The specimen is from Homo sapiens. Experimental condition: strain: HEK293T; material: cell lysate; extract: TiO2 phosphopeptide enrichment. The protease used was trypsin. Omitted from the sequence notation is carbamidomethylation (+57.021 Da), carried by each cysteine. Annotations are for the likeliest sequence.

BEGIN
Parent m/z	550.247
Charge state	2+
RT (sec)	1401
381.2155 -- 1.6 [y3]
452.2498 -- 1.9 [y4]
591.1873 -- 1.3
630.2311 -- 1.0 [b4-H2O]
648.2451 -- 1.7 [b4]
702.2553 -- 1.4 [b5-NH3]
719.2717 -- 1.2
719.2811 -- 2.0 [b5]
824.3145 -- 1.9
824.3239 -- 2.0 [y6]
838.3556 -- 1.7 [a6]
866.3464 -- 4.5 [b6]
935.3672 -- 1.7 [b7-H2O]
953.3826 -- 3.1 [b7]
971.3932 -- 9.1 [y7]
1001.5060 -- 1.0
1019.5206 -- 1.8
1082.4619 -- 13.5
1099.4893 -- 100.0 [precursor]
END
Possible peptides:
1. KFY[+79.9663]EAFSK, probability 0.99
Explained intensity: 86%
Protein match: Heat shock protein HSP 90-beta (HSP90AB1, P08238)
Precursor neutral mass: 1098.479 Da
Residues whose order the peaks leave open: Y3-E4